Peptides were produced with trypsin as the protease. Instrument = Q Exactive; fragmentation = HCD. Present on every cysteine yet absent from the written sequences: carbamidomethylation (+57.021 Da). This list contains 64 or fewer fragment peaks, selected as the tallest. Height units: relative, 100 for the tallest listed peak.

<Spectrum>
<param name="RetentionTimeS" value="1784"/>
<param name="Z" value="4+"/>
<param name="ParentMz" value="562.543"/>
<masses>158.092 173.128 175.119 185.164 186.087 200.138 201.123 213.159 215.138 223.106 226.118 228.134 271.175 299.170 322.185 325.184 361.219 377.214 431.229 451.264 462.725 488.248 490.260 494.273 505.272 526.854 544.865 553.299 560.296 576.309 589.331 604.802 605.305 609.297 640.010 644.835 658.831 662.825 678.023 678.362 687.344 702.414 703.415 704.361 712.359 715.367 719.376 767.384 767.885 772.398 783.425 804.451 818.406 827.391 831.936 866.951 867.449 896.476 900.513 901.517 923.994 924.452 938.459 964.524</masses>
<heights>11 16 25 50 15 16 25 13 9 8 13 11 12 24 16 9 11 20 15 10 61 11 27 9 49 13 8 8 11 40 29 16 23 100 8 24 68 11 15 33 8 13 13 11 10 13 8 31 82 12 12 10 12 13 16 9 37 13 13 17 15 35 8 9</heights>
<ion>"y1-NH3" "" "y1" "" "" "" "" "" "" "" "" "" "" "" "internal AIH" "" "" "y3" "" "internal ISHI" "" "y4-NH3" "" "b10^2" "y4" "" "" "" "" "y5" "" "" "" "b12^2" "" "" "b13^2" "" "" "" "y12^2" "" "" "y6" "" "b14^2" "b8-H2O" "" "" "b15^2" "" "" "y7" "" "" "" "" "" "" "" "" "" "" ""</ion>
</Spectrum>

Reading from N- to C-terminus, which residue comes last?
Arginine, written R.

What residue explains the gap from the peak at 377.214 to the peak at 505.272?
The match is glutamine (Q): gap 128.058, residue mass 128.059.

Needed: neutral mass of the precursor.
Subtract 1.00728 from the m/z and multiply the result by 4: 2246.143 Da.

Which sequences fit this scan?
AAIHGSISHIDDVINQAQTTR
Probability: 0.99
Alternatives: none